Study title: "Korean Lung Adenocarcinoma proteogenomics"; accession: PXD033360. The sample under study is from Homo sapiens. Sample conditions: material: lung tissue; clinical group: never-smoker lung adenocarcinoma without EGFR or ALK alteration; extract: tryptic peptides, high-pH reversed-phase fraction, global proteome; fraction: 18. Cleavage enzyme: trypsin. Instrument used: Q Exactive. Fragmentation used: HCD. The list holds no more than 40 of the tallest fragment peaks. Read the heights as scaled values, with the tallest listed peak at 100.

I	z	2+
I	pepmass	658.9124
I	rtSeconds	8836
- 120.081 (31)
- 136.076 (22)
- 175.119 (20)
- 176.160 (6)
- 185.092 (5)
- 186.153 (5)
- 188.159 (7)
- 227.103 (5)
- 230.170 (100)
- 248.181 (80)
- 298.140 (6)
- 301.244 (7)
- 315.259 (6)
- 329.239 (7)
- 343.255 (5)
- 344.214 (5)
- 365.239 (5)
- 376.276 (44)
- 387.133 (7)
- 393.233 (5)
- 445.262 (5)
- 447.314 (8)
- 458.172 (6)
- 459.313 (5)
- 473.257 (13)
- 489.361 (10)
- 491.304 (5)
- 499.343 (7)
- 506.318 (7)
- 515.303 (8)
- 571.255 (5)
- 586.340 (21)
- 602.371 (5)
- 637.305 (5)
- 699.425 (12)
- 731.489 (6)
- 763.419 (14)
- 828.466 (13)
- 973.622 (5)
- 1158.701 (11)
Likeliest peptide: (tmt)-NEILELK(tmt) (confidence 0.60) or (tmt)-NELLEIK(tmt) (confidence 0.35)
I/L variants: identical fragment masses.
Precursor neutral mass: 1315.810 Da
Fragment matches, taking the likeliest candidate:
376.28: y1
489.36: y2
731.49: y4
973.62: y6
344.21: b1
473.26: b2
586.34: b3
699.43: b4
828.47: b5
445.26: a2
230.17: intact tag